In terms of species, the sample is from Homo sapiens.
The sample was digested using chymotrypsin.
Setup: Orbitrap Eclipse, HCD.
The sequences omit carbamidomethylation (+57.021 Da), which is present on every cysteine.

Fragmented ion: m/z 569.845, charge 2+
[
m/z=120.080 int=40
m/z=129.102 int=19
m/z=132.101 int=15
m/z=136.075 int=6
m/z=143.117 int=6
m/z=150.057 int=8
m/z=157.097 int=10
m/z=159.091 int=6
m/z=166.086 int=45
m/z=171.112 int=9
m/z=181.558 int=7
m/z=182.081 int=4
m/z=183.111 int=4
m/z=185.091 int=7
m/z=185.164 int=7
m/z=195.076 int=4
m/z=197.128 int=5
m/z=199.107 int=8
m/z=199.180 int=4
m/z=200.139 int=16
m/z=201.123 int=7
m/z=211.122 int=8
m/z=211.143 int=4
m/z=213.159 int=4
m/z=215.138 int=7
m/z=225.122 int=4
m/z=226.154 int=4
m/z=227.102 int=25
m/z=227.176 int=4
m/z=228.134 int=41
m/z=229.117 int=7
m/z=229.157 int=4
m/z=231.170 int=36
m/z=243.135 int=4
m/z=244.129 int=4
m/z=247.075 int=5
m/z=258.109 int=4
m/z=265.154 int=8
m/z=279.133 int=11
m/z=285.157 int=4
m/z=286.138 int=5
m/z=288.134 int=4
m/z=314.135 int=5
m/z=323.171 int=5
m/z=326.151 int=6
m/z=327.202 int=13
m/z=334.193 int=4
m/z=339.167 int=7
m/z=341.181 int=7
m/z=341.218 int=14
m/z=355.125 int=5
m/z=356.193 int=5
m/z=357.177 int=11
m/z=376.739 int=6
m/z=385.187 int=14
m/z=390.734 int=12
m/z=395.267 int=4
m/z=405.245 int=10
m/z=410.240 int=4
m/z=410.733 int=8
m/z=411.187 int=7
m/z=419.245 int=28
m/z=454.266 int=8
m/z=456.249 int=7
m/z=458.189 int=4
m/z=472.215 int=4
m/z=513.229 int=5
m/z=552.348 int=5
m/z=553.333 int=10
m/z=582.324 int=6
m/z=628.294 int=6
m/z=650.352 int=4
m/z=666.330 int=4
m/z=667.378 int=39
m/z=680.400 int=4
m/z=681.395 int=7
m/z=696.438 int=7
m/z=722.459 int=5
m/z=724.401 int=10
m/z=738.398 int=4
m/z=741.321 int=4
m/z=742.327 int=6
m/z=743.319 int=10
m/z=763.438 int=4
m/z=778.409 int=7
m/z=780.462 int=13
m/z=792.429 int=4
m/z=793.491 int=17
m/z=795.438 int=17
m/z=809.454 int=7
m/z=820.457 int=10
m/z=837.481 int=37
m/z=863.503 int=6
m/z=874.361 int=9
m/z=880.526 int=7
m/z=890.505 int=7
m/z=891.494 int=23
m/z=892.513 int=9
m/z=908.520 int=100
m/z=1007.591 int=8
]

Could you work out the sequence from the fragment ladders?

The precursor sits at m/z 569.845 with charge 2+, so the neutral mass is 1137.675 Da.

b-ion series, N-terminus onward, starting at 1.007 (a proton):
b(n) 341.181: +340.174 = a stretch of undetermined residues
b(n) 454.266: +113.085 = L/I
b(n) 553.333: +99.067 = V
b(n) 667.378: +114.045 = N
b(n) 780.462: +113.084 = L/I
b(n) 837.481: +57.019 = G
b(n) 908.520: +71.039 = A
b(n) 1007.591: +99.071 = V
Final b -> MH+ less water: 113.08 = L/I

Partial sequence: <340.174>LVNLGAVL. Any L could be I.

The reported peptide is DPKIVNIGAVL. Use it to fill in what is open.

340.174 Da is DPK, whose residues add up to 340.175.
Total: 1137.676 Da calculated, 1137.675 Da from the precursor.

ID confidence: firm, 98%
Peaks accounted for: b9 908.520, int. GAV 228.134, b6 667.378, b8 837.481, y2 231.170, b8^2 419.245, b9-NH3 891.494, y1 132.101, y4-H2O 341.218, b7 780.462, int. IVN 327.202, b7^2 390.734, b8-NH3 820.457, b5 553.333, b4 454.266, b10 1007.591, b8-NH3^2 410.733, b9-H2O 890.505, a2 185.091, a9 880.526, b3 341.181, int. PKIVN 552.348, int. NIGA 356.193, b3-H2O 323.171, int. NIG 285.157, b6-NH3 650.352, y2-H2O 213.159, b6^2 334.193, b7-NH3 763.438, b2-H2O 195.076, b8-H2O^2 410.240